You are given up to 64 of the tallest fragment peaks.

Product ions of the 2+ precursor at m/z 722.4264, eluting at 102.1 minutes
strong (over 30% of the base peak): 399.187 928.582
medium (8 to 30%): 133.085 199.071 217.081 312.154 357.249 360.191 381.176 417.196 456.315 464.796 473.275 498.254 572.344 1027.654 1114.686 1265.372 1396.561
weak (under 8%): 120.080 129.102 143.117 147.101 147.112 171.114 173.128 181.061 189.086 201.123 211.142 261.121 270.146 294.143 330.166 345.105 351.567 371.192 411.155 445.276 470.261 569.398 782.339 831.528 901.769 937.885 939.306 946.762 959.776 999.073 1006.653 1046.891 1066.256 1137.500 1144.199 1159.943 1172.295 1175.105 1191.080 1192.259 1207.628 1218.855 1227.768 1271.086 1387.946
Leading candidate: (ac)-SSLSVPYVIVPLK (99%)
PTMs: acetylation on the N-terminus
Formula: C69H114N14O19
Calculated monoisotopic mass: 1442.8385 Da
Precursor error: -0.2 ppm
From protein: Complement C3 (C3, P01024)
Organism: Homo sapiens
Measured neutral mass: 1442.838 Da
Residues the ladder does not order: S1-S2, Y7-V8, P11-L12
Fragment annotation: 147.11 y1 +K | 357.25 y3 +PL | 456.32 y4 +V | 569.40 y5 +I | 831.53 y7 +YV | 928.58 y8 +P | 464.80 y8 2+ | 1027.65 y9 +V | 1114.69 y10 +S | 1227.77 y11 +L | 217.08 b2 +(ac)-SS | 330.17 b3 +L | 417.20 b4 +S | 129.10 y1-H2O | 199.07 b2-H2O | 312.15 b3-H2O | 399.19 b4-H2O | 498.25 b5-H2O | 189.09 a2 | 173.13 internal-SL-CO | 201.12 internal-SL | 211.14 internal-PL | 261.12 internal-PY | 360.19 internal-VPY | 473.28 internal-PYVI | 572.34 internal-PYVIV

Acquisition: The biological source of the sample is Homo sapiens. The digest was prepared with trypsin. Dissociation method: HCD.